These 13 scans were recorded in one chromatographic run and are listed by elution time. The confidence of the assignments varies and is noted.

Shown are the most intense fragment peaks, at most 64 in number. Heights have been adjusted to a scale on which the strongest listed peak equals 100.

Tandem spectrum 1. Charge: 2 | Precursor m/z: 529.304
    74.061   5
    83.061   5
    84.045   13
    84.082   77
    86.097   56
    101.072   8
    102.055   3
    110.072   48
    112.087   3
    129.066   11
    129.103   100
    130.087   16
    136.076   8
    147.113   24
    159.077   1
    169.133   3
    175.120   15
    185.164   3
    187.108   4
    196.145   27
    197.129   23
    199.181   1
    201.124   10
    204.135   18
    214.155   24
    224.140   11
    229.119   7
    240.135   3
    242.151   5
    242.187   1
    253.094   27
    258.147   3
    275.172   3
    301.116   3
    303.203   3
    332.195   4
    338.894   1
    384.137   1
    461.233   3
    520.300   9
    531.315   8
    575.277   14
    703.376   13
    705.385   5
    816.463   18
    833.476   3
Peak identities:
129.103: y1-18
84.082: K-17 immonium
86.097: L/I immonium
214.155: a2
147.113: y1
816.463: y7
130.087: y1-17
575.277: y5
703.376: y6
84.045: Q-17 immonium
224.140: b2-18
201.124: y2-17
520.300: parent-18^2+
101.072: a1
242.151: b2
258.147: y3-17
461.233: y4
275.172: y3
Matches:
* QILKNE(cam)GAK: 60%

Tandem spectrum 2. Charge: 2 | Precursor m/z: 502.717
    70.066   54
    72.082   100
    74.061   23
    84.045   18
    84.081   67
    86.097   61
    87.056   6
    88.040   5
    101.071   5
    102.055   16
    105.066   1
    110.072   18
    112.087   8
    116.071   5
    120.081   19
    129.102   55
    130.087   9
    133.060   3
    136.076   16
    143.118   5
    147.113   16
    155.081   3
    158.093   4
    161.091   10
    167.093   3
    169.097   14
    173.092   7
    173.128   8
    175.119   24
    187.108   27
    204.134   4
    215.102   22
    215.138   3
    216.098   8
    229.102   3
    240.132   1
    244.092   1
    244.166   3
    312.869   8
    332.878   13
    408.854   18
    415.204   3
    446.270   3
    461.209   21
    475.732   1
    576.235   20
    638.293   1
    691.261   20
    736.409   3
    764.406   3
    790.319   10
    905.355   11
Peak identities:
72.082: V immonium
187.108: a2
175.119: y1
215.102: b2
461.209: y4
576.235: y5
691.261: y6
905.355: y8
790.319: y7
112.087: R-17 immonium
87.056: N immonium
88.040: D immonium
158.093: y1-17
Matches:
* VDVDDGNS(fo)R: 85%
Chemical formula: C38H61N13O19
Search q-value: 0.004
Taxon: Arabidopsis thaliana

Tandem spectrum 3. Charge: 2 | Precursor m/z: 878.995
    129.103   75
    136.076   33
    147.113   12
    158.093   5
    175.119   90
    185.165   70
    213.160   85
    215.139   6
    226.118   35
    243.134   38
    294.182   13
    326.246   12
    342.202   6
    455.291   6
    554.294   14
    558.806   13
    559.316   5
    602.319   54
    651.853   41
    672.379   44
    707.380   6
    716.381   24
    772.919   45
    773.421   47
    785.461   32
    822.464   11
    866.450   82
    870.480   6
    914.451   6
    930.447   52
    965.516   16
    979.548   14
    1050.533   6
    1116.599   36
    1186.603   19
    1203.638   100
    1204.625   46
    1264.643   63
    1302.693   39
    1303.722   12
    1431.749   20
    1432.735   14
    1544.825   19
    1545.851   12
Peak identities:
1203.638: y10
175.119: y1
213.160: b2
185.165: a2
602.319: y10^2+
773.421: y13^2+ 13C
772.919: y13^2+
672.379: y6
651.853: y11^2+
1302.693: y11
243.134: internal LE
1116.599: y9
785.461: y7
716.381: y12^2+
1431.749: y12
1186.603: y10-17
1544.825: y13
979.548: y8
558.806: y9^2+
326.246: b3
822.464: y14^2+
342.202: internal VLE
215.139: internal LE-28
870.480: parent-17^2+
707.380: y12-18^2+
455.291: b4
158.093: y1-17
Matches:
* LVLEVSHH(cam)LGQNVVR: 75%

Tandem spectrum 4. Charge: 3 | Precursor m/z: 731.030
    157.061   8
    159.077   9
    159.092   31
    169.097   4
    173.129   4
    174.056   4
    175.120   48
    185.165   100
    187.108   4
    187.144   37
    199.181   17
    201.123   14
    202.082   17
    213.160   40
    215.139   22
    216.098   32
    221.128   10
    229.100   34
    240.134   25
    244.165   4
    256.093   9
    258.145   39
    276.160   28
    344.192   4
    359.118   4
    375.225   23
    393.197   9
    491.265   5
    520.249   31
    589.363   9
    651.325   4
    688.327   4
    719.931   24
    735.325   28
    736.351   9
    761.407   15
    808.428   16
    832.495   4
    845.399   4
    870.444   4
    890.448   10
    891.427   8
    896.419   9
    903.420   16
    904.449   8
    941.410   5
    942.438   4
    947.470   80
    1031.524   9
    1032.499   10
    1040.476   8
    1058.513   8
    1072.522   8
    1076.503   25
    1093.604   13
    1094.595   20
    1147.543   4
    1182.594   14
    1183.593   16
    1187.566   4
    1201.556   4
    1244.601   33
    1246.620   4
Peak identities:
185.165: a2
947.470: b8
213.160: b2
258.145: y2-18
1244.601: b11
276.160: y2
1076.503: y9
375.225: y3
761.407: y6
890.448: y7
589.363: y5
1058.513: y9-18
491.265: internal SQKF
359.118: internal GED(cam)
651.325: b12^2+
1147.543: y10
344.192: internal SQK
Matches:
* LVSQKFEDPAEGED(cam)TLVEK: 70%

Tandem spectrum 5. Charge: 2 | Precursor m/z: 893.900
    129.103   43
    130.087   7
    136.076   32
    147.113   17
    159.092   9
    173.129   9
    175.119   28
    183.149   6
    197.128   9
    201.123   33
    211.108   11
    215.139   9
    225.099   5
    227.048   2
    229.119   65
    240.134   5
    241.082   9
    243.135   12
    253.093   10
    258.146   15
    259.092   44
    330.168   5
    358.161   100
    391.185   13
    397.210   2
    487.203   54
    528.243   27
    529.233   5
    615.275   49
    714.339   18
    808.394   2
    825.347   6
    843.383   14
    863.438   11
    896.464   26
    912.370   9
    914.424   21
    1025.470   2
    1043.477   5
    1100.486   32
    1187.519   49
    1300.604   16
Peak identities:
358.161: b3
229.119: b2
487.203: b4
615.275: y5
1187.519: y11
259.092: internal EE
129.103: y1-18
201.123: a2
1100.486: y10
528.243: y4
914.424: y8
714.339: y6
147.113: y1
1300.604: y12
258.146: y2-18
843.383: y7
391.185: y3
243.135: internal LE
211.108: b2-18
253.093: internal HD
241.082: internal EE-18
215.139: internal LE-28
130.087: y1-17
225.099: internal SH
330.168: a3
Matches:
* (fo)-SLEELSGEAEVSHDEK: 85%
* S(fo)LEELSGEAEVSHDEK: 5%
Same sequence; the site is what is uncertain.
Chemical formula: C73H115N19O33
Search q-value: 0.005

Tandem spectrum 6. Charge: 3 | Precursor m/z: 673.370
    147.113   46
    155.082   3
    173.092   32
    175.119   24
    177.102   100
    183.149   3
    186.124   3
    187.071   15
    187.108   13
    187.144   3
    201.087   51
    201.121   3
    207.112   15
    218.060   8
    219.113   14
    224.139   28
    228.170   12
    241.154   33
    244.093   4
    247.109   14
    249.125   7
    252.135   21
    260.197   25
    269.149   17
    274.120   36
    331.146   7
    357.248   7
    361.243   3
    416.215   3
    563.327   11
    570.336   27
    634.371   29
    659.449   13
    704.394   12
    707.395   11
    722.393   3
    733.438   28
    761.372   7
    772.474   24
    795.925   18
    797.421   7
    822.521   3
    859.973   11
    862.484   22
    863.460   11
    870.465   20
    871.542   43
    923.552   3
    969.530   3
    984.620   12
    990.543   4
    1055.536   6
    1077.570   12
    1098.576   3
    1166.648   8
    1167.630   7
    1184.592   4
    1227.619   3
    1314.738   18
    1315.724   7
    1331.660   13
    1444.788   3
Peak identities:
201.087: b2
147.113: y1
871.542: y7
173.092: a2
260.197: y2
772.474: y6
795.925: y13^2+
1314.738: y11
984.620: y8
859.973: y14^2+
722.393: y12^2+
Matches:
* AEVKFEGD(cam)TLVNRIELK: 65%
* AEVKFE(cam)GDTLVNRIELK: 5%
Same sequence; the site is what is uncertain.

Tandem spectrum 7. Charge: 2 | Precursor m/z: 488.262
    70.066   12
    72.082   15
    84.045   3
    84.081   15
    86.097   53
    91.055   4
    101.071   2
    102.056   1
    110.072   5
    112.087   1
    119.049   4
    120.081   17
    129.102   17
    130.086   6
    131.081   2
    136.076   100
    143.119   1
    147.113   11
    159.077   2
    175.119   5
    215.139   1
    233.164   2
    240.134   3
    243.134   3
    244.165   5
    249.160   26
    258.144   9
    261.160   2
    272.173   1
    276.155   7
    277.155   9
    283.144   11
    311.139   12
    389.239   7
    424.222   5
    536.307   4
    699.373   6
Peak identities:
136.076: Y immonium
86.097: L/I immonium
249.160: a2
120.081: F immonium
129.102: y1-18
84.081: K-17 immonium
311.139: internal YF
147.113: y1
283.144: internal YF-28
258.144: y2-18
277.155: b2
389.239: y3
276.155: y2
699.373: y5
130.086: y1-17
424.222: internal LYF
536.307: y4
84.045: E-18 immonium
243.134: internal LE
261.160: internal FL
233.164: internal FL-28
215.139: internal LE-28
102.056: E immonium
Matches:
* YLYFLEK: 90%
Chemical formula: C50H70N8O12

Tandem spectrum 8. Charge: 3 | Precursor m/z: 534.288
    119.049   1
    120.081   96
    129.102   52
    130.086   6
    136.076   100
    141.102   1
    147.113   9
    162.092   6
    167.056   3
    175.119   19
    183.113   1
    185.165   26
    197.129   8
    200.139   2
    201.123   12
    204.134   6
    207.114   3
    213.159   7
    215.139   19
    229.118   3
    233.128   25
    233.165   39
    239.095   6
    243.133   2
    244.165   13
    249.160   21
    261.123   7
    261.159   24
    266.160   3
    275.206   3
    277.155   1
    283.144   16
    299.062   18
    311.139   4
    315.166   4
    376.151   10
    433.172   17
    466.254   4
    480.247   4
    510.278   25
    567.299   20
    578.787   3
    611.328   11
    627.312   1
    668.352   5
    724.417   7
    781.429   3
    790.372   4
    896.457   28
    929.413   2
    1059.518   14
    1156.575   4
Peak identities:
136.076: Y immonium
120.081: F immonium
233.165: a2
896.457: y7
233.128: internal PY-28
510.278: y4
261.159: b2
175.119: y1
215.139: internal LT
433.172: internal PYD(cam)
1059.518: y8
611.328: y5
197.129: internal LT-18
261.123: internal PY
724.417: y6
1156.575: y9
578.787: y9^2+
207.114: y3^2+
Matches:
* LFLAPYD(cam)LTPTHR: 55%
* LFLAPYDLTPTH(cam)R: 15%
Same sequence; the site is what is uncertain.

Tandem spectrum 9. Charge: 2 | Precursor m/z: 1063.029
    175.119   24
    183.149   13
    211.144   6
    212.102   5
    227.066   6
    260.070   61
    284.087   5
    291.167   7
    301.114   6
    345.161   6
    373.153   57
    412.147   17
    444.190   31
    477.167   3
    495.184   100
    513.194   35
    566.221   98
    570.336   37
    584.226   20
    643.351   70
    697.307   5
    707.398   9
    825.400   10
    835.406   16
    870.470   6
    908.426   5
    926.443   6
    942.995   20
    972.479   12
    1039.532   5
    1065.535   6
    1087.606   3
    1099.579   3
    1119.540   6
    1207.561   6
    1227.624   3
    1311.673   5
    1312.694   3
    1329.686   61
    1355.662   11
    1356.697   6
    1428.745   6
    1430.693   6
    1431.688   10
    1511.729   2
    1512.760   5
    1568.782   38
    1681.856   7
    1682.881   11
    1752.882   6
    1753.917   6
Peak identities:
495.184: b5-18
566.221: b6-18
1329.686: y12
513.194: b5
584.226: b6
412.147: b4
835.406: y8
183.149: internal PL-28
972.479: y9
291.167: y3
1119.540: y10
227.066: b2
211.144: internal PL
1428.745: y13
697.307: b7
284.087: b3
1311.673: y12-18
Matches:
* EN(-nh3)GQTALVPLFHSQDTISGK: 50%
* ENGQ(-nh3)TALVPLFHSQDTISGK: 20%
Same sequence; the site is what is uncertain.

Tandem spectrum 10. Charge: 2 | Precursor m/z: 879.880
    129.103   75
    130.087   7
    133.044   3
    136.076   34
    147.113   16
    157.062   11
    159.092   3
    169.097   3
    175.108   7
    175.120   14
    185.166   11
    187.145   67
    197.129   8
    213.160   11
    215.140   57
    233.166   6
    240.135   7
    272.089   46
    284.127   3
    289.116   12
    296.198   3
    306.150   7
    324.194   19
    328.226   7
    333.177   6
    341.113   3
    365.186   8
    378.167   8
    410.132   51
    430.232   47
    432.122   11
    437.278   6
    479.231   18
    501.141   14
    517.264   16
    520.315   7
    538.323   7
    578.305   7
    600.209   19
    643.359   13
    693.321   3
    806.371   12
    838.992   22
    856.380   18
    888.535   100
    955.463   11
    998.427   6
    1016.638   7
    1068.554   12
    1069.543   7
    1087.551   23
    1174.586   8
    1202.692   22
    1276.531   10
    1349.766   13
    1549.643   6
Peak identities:
129.103: y1-18
272.089: b3
136.076: Y immonium
856.380: y7
479.231: y4
147.113: y1
1068.554: y9
955.463: y8
157.062: b2
432.122: b4
378.167: internal VYD
365.186: y3
578.305: y5
130.087: y1-17
693.321: y6
133.044: C(cam) immonium
Matches:
* (fo)-GADC(cam)C(cam)VLVYDVNSMK: 90%
Chemical formula: C72H115N19O26S3
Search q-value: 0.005
Taxon: Arabidopsis thaliana

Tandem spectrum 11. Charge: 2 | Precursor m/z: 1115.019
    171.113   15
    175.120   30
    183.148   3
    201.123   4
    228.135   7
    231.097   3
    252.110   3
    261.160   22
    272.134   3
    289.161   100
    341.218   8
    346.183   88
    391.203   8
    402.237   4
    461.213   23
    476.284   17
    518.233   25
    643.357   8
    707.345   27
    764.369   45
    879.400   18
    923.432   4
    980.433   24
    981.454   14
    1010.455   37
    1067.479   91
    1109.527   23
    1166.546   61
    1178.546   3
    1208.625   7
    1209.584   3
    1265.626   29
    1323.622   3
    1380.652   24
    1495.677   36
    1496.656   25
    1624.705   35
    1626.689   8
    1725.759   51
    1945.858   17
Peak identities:
289.161: y2
1067.479: y9
1166.546: y10
1725.759: y15
764.369: y6
1495.677: y13
1624.705: y14
175.120: y1
1265.626: y11
518.233: y4
980.433: y8
1380.652: y12
461.213: y3
879.400: y7
1945.858: y17
171.113: b2
341.218: b4
272.134: y2-17
231.097: internal TE
Matches:
* GILGYTEDDVVSTDFVGD(cam)NR: 70%

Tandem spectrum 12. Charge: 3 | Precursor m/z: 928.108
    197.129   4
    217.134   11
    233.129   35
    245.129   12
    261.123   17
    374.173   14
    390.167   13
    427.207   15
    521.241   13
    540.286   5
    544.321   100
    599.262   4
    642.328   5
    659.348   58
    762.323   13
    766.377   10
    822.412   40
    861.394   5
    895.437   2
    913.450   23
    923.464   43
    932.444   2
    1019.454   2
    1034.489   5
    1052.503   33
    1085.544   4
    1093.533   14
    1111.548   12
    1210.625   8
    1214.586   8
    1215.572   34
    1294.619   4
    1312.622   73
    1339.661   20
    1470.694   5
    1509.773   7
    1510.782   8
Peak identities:
544.321: y5
1312.622: y11
659.348: y6
923.464: y8
822.412: y7
233.129: internal YP-28
1215.572: y10
1052.503: y9
913.450: b7
1339.661: b11
261.123: internal YP
374.173: internal PFE
1093.533: b9-18
521.241: internal PFEF
390.167: internal PYE
245.129: internal PF
1111.548: b9
217.134: internal PF-28
766.377: b6
1210.625: b10
1470.694: b12
1034.489: y9-18
642.328: y6-17
1294.619: y11-18
895.437: b7-18
Matches:
* KTYPFEFPTVEMPYETYN(deam)GVNVR: 98%
Chemical formula: C129H184N28O39S
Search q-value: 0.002

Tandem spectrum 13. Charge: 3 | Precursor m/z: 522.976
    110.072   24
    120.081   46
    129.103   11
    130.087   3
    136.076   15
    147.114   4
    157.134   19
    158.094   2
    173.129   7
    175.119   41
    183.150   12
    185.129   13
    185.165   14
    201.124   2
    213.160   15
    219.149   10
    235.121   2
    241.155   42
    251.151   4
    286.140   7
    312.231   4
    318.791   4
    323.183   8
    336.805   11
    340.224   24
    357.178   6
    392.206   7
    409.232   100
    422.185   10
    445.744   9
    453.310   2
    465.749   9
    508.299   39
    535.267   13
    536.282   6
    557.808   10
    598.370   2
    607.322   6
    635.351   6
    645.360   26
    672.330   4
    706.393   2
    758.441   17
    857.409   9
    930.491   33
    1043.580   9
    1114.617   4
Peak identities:
409.232: y3
241.155: b2
175.119: y1
508.299: y4
930.491: y8
645.360: y5
110.072: H immonium
340.224: b3
157.134: internal LA-28
758.441: y6
213.160: a2
185.129: internal LA
557.808: y10^2+
465.749: y8^2+
1043.580: y9
323.183: y5^2+
286.140: internal LGD
392.206: y3-17
357.178: internal ALGD
251.151: internal LH
1114.617: y10
312.231: a3
453.310: b4
235.121: internal PH
158.094: y1-17
Matches:
* (fo)-VLVLALGDLHVPHR: 85%
Chemical formula: C72H119N21O18
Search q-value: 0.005
Taxon: Arabidopsis thaliana

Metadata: The sample was obtained from Arabidopsis thaliana. The sample: strain: Col-0; material: roots; treatment: naphthyl acetic acid; dose: 5 µM; time: 3 days after treatment (17 days growth); medium: 0.3x Murashige and Skoog, 1% sucrose, liquid; extract: anti-GFP co-immunoprecipitation of crosslinked microsomes. The peptides come from proteins digested with trypsin. Recorded on Q Exactive.